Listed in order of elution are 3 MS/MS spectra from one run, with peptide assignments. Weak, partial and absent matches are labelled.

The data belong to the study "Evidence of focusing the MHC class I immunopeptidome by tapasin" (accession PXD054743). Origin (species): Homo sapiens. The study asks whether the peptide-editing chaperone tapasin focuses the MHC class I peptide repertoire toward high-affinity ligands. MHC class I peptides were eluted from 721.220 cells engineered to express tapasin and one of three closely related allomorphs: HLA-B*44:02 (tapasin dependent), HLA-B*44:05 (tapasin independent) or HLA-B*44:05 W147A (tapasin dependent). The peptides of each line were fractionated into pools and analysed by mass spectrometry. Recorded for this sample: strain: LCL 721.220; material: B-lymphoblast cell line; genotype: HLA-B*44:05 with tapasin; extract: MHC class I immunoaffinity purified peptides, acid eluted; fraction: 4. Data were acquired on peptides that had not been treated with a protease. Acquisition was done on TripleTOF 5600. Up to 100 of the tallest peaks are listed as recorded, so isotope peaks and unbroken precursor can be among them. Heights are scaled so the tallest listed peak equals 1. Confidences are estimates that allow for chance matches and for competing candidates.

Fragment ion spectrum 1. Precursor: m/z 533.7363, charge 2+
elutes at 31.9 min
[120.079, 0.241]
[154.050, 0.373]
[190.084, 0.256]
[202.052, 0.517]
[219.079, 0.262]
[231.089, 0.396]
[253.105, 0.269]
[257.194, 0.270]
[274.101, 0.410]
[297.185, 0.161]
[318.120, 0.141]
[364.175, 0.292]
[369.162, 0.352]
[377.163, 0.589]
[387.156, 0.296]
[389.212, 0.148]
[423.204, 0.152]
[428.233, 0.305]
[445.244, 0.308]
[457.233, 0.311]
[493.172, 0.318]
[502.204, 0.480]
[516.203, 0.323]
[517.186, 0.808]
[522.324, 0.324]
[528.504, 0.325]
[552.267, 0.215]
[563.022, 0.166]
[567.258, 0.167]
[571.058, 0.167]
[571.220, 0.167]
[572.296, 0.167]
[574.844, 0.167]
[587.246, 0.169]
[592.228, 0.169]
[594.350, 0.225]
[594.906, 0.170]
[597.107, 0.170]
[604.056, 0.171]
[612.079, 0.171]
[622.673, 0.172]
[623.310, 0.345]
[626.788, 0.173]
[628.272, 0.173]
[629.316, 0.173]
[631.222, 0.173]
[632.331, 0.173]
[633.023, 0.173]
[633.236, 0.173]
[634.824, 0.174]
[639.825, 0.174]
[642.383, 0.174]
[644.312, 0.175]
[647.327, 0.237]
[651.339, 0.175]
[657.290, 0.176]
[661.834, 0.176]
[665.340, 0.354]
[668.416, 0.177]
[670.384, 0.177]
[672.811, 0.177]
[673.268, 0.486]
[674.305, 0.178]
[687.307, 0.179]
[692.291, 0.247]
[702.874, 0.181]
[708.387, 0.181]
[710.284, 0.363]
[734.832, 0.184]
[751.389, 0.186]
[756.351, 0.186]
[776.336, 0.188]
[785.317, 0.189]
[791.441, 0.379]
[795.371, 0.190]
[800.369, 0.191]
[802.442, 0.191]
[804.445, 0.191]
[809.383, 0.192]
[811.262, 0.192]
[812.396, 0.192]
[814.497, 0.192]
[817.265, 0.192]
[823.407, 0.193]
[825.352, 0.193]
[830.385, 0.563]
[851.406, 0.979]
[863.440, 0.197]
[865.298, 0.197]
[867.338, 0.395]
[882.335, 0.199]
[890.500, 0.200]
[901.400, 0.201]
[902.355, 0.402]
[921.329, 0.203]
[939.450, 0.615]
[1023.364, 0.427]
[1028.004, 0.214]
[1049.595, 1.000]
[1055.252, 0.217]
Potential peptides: unassigned
Observed mass: 1065.458 Da

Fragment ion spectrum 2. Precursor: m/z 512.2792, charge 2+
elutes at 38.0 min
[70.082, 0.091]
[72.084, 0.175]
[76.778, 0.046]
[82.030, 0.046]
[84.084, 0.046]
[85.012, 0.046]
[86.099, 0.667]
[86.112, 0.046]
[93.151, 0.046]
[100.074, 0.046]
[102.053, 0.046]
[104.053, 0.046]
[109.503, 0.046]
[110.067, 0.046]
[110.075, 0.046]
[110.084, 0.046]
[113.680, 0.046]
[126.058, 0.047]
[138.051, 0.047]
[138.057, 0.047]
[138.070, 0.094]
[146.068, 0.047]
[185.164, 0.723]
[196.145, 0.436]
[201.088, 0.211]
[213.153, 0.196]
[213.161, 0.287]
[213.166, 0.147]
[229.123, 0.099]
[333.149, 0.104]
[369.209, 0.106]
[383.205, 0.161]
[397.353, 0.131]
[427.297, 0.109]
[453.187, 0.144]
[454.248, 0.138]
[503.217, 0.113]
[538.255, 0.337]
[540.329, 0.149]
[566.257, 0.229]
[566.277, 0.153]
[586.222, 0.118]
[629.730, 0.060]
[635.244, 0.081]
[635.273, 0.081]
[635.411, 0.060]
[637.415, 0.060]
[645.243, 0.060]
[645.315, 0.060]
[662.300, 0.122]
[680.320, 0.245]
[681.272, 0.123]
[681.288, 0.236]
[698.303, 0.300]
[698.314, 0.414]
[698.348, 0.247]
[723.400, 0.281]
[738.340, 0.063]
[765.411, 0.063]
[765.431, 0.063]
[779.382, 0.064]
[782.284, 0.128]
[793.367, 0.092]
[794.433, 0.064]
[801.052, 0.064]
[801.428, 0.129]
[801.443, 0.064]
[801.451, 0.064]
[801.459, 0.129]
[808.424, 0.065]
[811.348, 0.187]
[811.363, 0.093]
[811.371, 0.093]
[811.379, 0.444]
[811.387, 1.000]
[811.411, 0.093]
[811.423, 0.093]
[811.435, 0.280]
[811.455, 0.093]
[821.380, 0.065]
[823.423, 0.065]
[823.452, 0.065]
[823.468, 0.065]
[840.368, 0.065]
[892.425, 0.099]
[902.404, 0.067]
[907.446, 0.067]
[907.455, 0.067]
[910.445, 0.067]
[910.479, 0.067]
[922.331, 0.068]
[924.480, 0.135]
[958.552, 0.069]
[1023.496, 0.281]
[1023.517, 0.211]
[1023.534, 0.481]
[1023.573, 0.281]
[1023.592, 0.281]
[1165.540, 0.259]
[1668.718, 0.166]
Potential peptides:
1. VIIDEAHNL (0.75)
2. VILDEAHNI (0.15)
I/L variants: identical fragment masses.
Observed mass: 1022.544 Da
Interpreted peaks, assuming the first: 86.099 (immonium L/I) | 185.164 (a2+) | 213.161 (b2+) | 229.123 (y2-NH3+) | 383.205 (y3+) | 454.248 (y4+) | 566.257 (y5-NH3+) | 681.288 (y6-NH3+) | 698.314 (y6+) | 811.387 (y7+) | 907.455 (y8-NH3+) | 924.480 (y8+)

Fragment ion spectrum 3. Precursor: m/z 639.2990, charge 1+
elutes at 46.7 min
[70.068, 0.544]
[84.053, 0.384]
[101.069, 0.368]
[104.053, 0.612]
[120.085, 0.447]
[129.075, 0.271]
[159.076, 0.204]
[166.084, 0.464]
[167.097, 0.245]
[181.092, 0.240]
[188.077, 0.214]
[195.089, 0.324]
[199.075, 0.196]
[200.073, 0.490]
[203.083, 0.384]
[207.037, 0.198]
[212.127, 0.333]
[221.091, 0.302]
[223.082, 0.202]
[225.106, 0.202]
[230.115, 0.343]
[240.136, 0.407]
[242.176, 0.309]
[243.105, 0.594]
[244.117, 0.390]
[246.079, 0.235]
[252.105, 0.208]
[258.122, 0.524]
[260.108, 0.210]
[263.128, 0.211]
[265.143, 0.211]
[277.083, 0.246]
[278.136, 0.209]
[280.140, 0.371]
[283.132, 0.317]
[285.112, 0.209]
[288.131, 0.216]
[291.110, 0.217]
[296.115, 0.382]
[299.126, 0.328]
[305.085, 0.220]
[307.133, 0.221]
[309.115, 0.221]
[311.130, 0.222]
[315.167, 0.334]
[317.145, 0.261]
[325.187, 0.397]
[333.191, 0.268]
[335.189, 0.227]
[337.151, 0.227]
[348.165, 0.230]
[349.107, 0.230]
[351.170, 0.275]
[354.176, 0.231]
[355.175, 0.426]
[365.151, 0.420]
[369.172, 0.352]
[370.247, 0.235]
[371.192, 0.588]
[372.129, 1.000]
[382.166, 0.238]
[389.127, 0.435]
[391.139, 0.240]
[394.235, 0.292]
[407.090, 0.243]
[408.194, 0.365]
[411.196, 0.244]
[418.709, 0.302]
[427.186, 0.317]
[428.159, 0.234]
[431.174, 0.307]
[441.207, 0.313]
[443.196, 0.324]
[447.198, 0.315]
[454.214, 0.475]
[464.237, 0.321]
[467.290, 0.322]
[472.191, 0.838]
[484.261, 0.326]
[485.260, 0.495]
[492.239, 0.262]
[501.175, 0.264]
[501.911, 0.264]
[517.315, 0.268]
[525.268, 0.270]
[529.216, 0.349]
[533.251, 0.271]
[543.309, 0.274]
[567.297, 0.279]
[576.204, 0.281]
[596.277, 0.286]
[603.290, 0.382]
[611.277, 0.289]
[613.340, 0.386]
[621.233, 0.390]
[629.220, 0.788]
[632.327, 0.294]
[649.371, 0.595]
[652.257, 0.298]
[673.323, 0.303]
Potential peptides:
1. GGAGHGGGA-[-0.9840] (0.75)
2. none of these (0.25)
Observed mass: 638.292 Da
Interpreted peaks: 243.105 (b4+) | 454.214 (y6+)